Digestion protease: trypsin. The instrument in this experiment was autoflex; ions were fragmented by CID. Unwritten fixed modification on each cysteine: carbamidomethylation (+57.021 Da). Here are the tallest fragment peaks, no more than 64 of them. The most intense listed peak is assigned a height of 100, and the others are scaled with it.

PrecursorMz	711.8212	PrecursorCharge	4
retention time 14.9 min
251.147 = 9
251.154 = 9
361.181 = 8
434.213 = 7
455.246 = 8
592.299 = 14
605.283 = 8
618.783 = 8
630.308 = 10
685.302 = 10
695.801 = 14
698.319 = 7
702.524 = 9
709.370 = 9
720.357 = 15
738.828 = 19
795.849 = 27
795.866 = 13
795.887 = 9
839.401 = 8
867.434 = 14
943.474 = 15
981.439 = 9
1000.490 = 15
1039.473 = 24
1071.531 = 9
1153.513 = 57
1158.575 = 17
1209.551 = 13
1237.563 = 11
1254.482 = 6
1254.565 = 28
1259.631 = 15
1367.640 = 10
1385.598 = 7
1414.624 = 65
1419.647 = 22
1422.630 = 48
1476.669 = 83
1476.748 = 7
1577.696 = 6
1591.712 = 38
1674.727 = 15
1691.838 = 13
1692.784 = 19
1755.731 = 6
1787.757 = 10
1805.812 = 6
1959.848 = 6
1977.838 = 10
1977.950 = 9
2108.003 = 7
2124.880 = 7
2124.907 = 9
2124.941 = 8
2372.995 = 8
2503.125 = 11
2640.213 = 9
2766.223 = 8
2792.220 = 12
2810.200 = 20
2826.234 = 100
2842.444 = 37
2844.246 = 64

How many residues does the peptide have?
The peptide is 26 residues long.

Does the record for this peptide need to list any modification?
None.

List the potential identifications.
GFHIHQFGDNTNGCTSAGPHFNPFGK
How sure: high
Also possible: none

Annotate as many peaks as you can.
y6	709.370
y8	943.474
y9	1000.490
y10	1071.531
y11	1158.575
y12	1259.631
y12++	630.308
y13	1419.647
y14	1476.669
y14++	738.828
y15++	795.866
y17	1805.812
y19	1977.838
y20	2124.907
y23	2503.125
y24	2640.213
b4	455.246
b5	592.299
b6	720.357
b7	867.434
b7++	434.213
b9	1039.473
b10	1153.513
b11	1254.565
y16-NH3	1674.727
y17-H2O	1787.757
y19-H2O	1959.848
y22-NH3	2372.995
y25-NH3++	1385.598
b11-NH3	1237.563
b11-H2O++	618.783
b16-H2O	1755.731
precursor++	1422.630